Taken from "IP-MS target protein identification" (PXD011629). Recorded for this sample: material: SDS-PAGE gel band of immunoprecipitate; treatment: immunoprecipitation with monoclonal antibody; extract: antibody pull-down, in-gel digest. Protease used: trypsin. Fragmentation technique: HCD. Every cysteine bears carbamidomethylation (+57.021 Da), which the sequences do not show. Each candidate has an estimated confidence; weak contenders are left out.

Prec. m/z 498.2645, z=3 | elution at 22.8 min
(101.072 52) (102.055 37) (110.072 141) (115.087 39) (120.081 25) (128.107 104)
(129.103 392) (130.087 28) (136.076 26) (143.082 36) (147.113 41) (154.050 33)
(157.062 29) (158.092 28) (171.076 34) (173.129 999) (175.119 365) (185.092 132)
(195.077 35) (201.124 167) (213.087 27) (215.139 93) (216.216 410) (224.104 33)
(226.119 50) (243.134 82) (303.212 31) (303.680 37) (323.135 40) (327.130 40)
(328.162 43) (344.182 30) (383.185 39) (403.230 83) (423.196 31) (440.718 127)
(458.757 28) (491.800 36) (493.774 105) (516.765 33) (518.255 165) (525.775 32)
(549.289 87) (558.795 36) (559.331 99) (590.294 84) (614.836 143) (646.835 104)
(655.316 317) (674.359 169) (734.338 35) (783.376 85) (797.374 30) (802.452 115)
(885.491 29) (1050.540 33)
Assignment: SIIETM[Oxidation]KDQQKR (near certain)
Modified residues: oxidation on M6
Elemental formula: C61H109N19O22S
Intensity explained: 47%
Backbone bonds with an ion: 8 of 11
Taxon: Homo sapiens
Residues the ladder does not order: S1-I2, T5-M6
Explained peaks:
| m/z | ion |
|---|---|
| 175.119 | y1 |
| 303.212 | y2 |
| 559.331 | y4 |
| 674.359 | y5 |
| 802.452 | y6 |
| 1050.540 | y8 |
| 525.775 | y8 2+ |
| 590.294 | y9 2+ |
| 646.835 | y10 2+ |
| 201.124 | b2 |
| 158.092 | y1-NH3 |
| 885.491 | y7-CH4SO |
| 493.774 | y8-CH4SO 2+ |
| 516.765 | y8-H2O 2+ |
| 614.836 | y10-CH4SO 2+ |
| 173.129 | a2 |
| 344.182 | internal IET |
| 101.072 | Imm-Q |
| 102.055 | Imm-E |